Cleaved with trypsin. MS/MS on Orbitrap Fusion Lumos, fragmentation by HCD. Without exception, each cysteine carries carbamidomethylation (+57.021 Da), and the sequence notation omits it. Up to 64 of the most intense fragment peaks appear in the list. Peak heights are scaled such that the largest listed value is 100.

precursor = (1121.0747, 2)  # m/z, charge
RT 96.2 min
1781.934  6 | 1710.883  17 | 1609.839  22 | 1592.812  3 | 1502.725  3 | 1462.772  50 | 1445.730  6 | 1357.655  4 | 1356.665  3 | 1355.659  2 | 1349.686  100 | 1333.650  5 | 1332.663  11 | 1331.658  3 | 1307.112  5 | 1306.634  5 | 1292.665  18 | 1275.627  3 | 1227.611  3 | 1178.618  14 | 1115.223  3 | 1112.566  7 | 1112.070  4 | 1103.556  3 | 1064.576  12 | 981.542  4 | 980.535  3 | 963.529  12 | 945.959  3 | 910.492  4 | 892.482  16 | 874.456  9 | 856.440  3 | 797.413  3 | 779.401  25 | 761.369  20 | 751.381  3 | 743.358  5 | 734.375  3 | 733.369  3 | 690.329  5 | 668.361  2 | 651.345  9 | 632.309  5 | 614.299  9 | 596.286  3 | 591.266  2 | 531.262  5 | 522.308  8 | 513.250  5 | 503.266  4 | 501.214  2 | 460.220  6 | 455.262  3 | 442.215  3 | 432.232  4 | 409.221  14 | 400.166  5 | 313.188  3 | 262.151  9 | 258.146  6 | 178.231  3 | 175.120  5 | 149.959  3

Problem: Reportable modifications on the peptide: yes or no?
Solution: No, nothing to report.

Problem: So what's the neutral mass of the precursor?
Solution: Neutral mass = 2 × (m/z − 1.00728) = 2240.135 Da.

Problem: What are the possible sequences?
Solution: GLSMAATFIGNNTAIQELFSR 99%

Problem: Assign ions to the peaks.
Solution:
y1	175.120
y2	262.151
y3	409.221
y4	522.308
y5	651.345
y6	779.401
y7	892.482
y8	963.529
y9	1064.576
y10	1178.618
y11	1292.665
y12	1349.686
y13	1462.772
y14	1609.839
y15	1710.883
y16	1781.934
b3	258.146
b5	460.220
b6	531.262
b7	632.309
y11-NH3	1275.627
y12-NH3	1332.663
y14-NH3	1592.812
b5-H2O	442.215
b6-H2O	513.250
b7-H2O	614.299
b8-H2O	761.369
b9-H2O	874.456
b14-H2O	1331.658
b15-NH3	1445.730
a5	432.232
a6	503.266
precursor-H2O++	1112.070
precursor-NH3++	1112.566
int AIQ	313.188

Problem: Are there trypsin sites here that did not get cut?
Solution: None present.

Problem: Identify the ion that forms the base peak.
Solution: m/z 1349.686 corresponds to y12, i.e. the last 12 residues (GNNTAIQELFSR), charge 1+.